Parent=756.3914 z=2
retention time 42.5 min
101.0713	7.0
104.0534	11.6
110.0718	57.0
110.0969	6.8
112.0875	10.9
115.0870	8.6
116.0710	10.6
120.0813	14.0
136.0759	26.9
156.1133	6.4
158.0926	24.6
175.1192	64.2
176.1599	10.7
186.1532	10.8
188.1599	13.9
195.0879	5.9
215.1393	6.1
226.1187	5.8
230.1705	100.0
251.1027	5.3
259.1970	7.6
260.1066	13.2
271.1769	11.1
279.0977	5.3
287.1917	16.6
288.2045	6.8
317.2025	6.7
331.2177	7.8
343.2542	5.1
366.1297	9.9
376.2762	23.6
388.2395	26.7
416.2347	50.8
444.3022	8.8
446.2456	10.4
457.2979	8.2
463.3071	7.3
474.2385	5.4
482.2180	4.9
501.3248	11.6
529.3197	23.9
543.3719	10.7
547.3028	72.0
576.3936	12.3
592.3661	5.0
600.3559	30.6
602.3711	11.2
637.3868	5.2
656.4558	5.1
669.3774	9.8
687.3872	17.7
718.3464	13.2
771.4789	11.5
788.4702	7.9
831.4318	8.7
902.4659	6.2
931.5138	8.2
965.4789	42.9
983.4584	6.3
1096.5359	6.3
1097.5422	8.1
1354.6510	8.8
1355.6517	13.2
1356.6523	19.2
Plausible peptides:
1. (tmt)-GELASYDMQLR (secure)
Molecular formula: C62[13C]4H107N16[15N]O21S | Backbone bonds with an ion: 8 of 10 | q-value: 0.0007 | Protein match: Isocitrate dehydrogenase [NAD] subunit, mitochondrial (Idh3b, Q91VA7) | Residues: 122-132 | Precursor neutral mass: 1510.768 Da | Residues the ladder does not order: Y6-D7, M8-Q9
Ions assigned: 175.1192 -> y1 +R, 288.2045 -> y2 +L, 547.3028 -> y4 +MQ, 983.4584 -> y8, 287.1917 -> b1 +(tmt)-G, 416.2347 -> b2 +E, 529.3197 -> b3 +L, 600.3559 -> b4 +A, 687.3872 -> b5 +S, 965.4789 -> b7 +YD, 158.0926 -> y1-NH3, 271.1769 -> y2-NH3, 669.3774 -> b5-H2O, 259.1970 -> a1, 388.2395 -> a2, 501.3248 -> a3, 251.1027 -> int SY, 260.1066 -> int MQ, 279.0977 -> int YD, 366.1297 -> int SYD, 101.0713 -> imm Q, 104.0534 -> imm M, 112.0875 -> imm R-NH3, 136.0759 -> imm Y, 230.1705 -> whole tag

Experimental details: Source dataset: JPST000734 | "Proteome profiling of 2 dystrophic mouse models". Sample organism: Mus musculus. Sample details: strain: C57BL/6 background; material: tibialis anterior muscle; health: mixed: healthy and Duchenne muscular dystrophy models; time: 80 weeks of age; multiplexed genotypes: wild type, mdx, mdx52 (3 mice each); fraction: IEF fraction 31. The proteins underwent trypsin digestion. Peptides were fragmented with HCD and the spectra were recorded on Q Exactive.